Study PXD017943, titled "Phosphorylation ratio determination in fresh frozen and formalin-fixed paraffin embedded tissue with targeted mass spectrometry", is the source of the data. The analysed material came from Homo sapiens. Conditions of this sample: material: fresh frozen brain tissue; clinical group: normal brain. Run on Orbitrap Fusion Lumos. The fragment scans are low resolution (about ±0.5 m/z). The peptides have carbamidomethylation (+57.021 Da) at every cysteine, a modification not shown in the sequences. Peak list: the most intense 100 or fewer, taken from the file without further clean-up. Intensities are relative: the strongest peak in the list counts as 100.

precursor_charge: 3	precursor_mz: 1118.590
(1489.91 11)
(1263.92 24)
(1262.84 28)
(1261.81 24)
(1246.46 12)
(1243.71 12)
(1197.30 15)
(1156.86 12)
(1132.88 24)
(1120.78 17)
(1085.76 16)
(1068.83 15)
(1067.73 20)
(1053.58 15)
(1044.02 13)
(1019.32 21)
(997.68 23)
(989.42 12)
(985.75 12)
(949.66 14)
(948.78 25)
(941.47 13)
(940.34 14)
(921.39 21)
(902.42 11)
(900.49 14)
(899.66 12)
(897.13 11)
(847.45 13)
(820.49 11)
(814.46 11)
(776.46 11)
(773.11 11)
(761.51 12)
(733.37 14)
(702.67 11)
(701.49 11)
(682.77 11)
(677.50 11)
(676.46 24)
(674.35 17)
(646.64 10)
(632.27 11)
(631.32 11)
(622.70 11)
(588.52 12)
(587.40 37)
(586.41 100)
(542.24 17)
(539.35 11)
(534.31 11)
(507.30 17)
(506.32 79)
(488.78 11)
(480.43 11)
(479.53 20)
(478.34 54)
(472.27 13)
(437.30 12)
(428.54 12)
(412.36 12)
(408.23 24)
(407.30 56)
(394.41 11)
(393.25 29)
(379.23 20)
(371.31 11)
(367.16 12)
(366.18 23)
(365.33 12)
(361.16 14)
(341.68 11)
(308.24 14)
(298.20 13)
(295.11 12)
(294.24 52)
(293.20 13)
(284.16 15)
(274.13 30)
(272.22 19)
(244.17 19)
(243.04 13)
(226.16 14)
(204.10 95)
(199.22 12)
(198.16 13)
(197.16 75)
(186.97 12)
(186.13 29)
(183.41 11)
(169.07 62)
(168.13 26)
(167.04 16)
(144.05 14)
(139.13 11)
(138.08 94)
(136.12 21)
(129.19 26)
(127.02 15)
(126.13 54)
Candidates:
1) VPPVLPAPLTPHGTSPVGPPT(ph)PPPAPTDPQLTK (70%)
2) VPPVLPAPLTPHGTS(ph)PVGPPTPPPAPTDPQLTK (20%)
3) VPPVLPAPLT(ph)PHGTSPVGPPTPPPAPTDPQLTK (5%)
Protein's organism: Homo sapiens
Ion assignments, assuming the first:
y3 361.16
y5 586.41
y6 701.49
y10^2 534.31
y12 1261.81
y16^2 847.45
y17^2 897.13
b2 197.16
b3 294.24
b4 393.25
b5 506.32
y4-NH3 472.27
a2 169.07
a4 365.33
a5 478.34
b4 13C 394.41
b5 13C 507.30
y5 13C 587.40